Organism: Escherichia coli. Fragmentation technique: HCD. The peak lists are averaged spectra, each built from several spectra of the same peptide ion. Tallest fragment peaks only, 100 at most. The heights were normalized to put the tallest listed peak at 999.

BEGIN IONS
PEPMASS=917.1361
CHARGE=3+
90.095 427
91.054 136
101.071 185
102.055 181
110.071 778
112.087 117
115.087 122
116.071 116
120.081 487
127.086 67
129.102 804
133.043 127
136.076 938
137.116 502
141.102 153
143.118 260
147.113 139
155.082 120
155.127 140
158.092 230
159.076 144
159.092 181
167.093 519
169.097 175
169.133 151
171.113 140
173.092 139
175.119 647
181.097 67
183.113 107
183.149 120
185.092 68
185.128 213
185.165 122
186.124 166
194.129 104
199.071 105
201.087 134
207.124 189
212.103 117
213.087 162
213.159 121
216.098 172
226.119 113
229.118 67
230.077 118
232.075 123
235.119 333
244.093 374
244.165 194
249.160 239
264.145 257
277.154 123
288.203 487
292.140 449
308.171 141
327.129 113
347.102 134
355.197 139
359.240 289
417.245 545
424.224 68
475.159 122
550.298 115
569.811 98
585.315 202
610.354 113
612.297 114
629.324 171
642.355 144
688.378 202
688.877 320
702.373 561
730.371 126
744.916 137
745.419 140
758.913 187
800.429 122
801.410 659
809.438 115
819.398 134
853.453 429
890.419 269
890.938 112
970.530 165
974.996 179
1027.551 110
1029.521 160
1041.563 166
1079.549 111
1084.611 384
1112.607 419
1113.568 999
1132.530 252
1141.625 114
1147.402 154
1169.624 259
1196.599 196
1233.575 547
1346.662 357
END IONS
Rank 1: GIKDRTGLEAAPHLTC(cam)IDATPDELR
Match probability: 99%
Formula: C116H193N35O40S
Backbone bonds with an ion: 11 of 24
From protein: 5,10-methylenetetrahydrofolate reductase (metF, P0AEZ1)
Annotated peaks: y1 175.12, y2 288.20, y3 417.25, y5 629.32, y6 730.37, y7 801.41, y9 1029.52, y14++ 819.40, b2 171.11, b9 970.53, b10 1041.56, b11 1112.61, b18++ 975.00, y1-NH3 158.09, y5-NH3 612.30, b3-H2O++ 141.10, a2 143.12, a11 1084.61, immonium E 102.06, immonium H 110.07, immonium R-NH3 112.09, immonium C(cam) 133.04